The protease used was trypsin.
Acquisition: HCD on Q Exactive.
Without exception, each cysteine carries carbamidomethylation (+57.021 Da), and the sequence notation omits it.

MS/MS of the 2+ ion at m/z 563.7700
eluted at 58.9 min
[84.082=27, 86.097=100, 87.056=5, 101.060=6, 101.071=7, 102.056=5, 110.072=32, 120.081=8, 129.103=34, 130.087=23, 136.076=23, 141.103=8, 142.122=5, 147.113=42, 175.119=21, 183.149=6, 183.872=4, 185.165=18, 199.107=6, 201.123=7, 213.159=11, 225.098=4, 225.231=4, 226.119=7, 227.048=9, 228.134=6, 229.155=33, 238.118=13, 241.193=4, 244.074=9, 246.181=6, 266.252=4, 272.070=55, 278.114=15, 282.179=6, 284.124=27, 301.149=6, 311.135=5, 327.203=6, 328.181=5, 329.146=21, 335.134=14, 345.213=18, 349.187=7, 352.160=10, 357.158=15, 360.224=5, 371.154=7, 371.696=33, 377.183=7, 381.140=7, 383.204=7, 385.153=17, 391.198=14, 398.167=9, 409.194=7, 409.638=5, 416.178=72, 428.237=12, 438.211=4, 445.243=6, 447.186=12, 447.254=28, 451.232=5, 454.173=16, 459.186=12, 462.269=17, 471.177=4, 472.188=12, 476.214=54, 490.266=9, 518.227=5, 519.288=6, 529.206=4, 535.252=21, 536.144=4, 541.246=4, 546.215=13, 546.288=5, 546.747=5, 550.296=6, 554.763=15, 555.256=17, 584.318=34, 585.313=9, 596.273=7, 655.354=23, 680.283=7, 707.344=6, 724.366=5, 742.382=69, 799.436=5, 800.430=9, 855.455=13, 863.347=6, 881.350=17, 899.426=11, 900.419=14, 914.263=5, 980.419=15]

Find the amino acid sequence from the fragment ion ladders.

For the precursor at m/z 563.7700 in charge state 2+, the neutral mass is 1125.525 Da.

y series (read from the C-terminus; start 19.018, water plus a proton):
y1 147.113: +128.095 = K
y2 246.181: +99.068 = V
y3 360.224: +114.043 = N
y4 447.254: +87.030 = S
y5 584.318: +137.064 = H
y6 655.354: +71.036 = A
y7 742.382: +87.028 = S
y8 855.455: +113.073 = L/I
Step from the last y ion to MH+: 271.08 = a gap that this step does not resolve

Take a proton (1.007) as the start and read the b series from the N-terminus:
b 272.070: +271.063 = a gap that this step does not resolve
b 385.153: +113.083 = L/I
b 472.188: +87.035 = S
b 680.283: +208.095 = possibly A + H (order not shown)
b 881.350: +201.067 = possibly N + S (order not shown)
b 980.419: +99.069 = V
Beyond the last b ion, up to the whole peptide (MH+, less water): 128.10 = K

Sequence with mass gaps: {271.063}LSAHSNVK. Leu and Ile weigh the same, so both are written L.

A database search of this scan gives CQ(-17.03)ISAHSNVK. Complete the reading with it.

- C(+57.02)Q(-17.03): calculated 271.063, observed 271.063
Whole peptide: calculated 1125.524 Da, measured 1125.525.

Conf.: very likely
Fragment matches: y1 (147.113), y2 (246.181), y3 (360.224), y4 (447.254), y5 (584.318), y6 (655.354), y6²⁺ (328.181), y7 (742.382), y7²⁺ (371.696), y8 (855.455), y8²⁺ (428.237), b2 (272.070), b3 (385.153), b4 (472.188), b6 (680.283), b8 (881.350), b9 (980.419), y1-H2O (129.103), y1-NH3 (130.087), y2-NH3 (229.155), y7-H2O (724.366), b4-H2O (454.173), b8-H2O (863.347), a2 (244.074), a3 (357.158), prec-H2O²⁺ (554.763), prec-NH3²⁺ (555.256), IS internal (201.123), HS internal (225.098), SNV internal (301.149), HSNV internal (438.211), immonium K-NH3 (84.082), immonium L/I (86.097), immonium N (87.056), immonium H (110.072)